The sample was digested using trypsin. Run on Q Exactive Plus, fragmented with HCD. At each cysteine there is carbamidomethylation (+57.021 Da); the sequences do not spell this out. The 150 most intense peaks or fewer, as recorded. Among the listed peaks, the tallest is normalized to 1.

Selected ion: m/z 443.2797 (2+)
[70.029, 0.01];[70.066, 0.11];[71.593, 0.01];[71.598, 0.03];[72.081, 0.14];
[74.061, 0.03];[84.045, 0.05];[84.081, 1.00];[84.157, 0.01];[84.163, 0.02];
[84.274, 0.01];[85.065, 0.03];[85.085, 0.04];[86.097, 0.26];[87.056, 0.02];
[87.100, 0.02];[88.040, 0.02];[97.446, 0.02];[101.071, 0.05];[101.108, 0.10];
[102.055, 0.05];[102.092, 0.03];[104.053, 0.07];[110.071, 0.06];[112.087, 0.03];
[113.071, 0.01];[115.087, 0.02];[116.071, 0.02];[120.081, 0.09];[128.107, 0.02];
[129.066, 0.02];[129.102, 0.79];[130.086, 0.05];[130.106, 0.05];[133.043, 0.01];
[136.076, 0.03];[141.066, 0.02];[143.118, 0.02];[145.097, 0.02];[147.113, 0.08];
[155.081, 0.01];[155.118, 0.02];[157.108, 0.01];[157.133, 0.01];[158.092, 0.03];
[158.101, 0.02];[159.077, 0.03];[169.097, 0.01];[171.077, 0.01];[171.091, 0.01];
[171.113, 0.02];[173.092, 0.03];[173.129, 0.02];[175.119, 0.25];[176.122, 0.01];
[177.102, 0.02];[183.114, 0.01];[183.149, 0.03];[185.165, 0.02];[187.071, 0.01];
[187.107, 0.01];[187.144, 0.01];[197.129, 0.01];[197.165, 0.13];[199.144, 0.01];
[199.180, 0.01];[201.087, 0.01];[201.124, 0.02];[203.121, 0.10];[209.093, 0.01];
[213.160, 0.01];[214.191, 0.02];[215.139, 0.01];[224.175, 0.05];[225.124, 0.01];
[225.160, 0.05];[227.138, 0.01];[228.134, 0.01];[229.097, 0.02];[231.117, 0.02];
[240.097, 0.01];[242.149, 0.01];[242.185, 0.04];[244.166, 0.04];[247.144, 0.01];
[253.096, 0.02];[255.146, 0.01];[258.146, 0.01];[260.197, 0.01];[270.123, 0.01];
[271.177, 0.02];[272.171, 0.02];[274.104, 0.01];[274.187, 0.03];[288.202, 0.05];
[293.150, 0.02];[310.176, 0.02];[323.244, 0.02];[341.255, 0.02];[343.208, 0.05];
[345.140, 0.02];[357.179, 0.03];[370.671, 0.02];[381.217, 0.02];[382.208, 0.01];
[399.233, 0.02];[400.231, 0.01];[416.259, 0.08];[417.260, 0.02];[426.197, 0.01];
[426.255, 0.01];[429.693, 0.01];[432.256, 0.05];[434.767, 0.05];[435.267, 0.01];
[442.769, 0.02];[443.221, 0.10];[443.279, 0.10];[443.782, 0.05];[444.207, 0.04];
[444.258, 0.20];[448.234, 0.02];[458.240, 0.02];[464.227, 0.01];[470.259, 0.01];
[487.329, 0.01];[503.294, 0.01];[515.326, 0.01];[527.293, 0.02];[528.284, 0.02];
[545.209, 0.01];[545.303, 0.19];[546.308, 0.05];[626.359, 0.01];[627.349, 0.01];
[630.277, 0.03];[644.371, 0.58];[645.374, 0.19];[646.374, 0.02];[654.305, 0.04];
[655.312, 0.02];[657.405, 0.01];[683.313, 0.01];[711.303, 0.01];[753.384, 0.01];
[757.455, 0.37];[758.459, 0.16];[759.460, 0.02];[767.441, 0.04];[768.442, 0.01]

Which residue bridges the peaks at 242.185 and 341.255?
Here the gap is 99.070, a match for valine (V) with its residue mass of 99.068.

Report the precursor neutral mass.
Taking the proton mass 1.00728 off the m/z and then multiplying by 2 gives 884.545 Da.

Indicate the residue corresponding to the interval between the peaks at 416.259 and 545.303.
Gap of 129.044 observed, consistent with residue mass 129.043 for glutamate (E).

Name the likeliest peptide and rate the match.
KLVEQLR
Confidence in the match: very strong

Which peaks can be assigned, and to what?
175.119 y1, 288.202 y2, 416.259 y3, 545.303 y4, 644.371 y5, 757.455 y6, 242.185 b2, 341.255 b3, 157.108 y1-H2O, 158.092 y1-NH3, 271.177 y2-NH3, 399.233 y3-NH3, 527.293 y4-H2O, 626.359 y5-H2O, 627.349 y5-NH3, 224.175 b2-H2O, 225.160 b2-NH3, 323.244 b3-H2O, 227.138 b4-NH3²⁺, 101.108 a1, 214.191 a2, 434.767 precursor-NH3²⁺, 443.279 precursor²⁺, 357.179 int. VEQ, 470.259 int. LVEQ, 72.081 V immonium, 84.045 E-H2O immonium, 84.081 K-NH3 immonium, 86.097 L/I immonium, 101.071 Q immonium, 102.055 E immonium, 112.087 R-NH3 immonium, 87.100 L/I immonium 13C, 176.122 y1 13C, 417.260 y3 13C, 435.267 precursor-NH3²⁺ 13C, 443.782 precursor²⁺ 13C, 546.308 y4 13C, 645.374 y5 13C, 646.374 y5 13C2, 758.459 y6 13C, 759.460 y6 13C2

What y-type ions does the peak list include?
y1, y2, y3, y4, y5 and y6.

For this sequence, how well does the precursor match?
We calculate m/z 443.2795, so the error is +0.6 ppm.